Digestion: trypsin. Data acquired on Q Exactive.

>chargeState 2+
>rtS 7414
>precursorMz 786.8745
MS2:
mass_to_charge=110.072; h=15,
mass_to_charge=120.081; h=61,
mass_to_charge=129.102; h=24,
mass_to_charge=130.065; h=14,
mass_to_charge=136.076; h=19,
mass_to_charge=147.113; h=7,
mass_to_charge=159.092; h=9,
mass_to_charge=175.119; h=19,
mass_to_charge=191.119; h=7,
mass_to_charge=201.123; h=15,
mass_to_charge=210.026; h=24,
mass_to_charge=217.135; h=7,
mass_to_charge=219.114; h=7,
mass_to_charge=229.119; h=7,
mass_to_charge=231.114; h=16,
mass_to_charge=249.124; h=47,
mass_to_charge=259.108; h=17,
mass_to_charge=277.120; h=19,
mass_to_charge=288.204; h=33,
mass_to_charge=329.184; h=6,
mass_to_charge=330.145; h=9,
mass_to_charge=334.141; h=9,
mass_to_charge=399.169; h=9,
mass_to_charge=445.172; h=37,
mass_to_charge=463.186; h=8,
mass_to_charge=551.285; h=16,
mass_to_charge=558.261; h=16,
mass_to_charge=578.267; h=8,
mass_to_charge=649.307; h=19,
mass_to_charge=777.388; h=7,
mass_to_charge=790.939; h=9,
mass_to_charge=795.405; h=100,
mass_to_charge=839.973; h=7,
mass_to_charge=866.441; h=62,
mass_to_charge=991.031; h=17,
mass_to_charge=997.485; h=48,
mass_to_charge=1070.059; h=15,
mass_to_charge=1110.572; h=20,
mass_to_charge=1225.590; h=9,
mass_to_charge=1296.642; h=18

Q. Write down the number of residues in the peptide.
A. 14 residues long.

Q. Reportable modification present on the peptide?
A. No reportable modification.

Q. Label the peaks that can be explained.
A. 147.113: y1 +K; 551.285: y5; 795.405: y7 +PF; 866.441: y8 +A; 997.485: y9 +M; 1110.572: y10 +L; 1225.590: y11 +D; 1296.642: y12 +A; 277.120: b2 +EF; 463.186: b4 +AD; 129.102: y1-H2O; 201.123: y2-NH3; 329.184: y3-H2O; 777.388: y7-H2O; 259.108: b2-H2O; 330.145: b3-H2O; 445.172: b4-H2O; 558.261: b5-H2O; 249.124: a2; 191.119: int. FA-CO; 219.114: int. FA; 229.119: int. DL; 334.141: int. FAD; 578.267: int. PFGFE; 120.081: immonium F

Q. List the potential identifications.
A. EFADLMAPFGFEAK
Conf.: 0.99

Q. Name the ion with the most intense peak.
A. m/z: 795.405 | Ion: y7 | Description: the last 7 residues (PFGFEAK), charge 1+

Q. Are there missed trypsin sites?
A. Zero.

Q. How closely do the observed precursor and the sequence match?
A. The theoretical value, m/z 786.8738, yields a relative error of +0.9 ppm.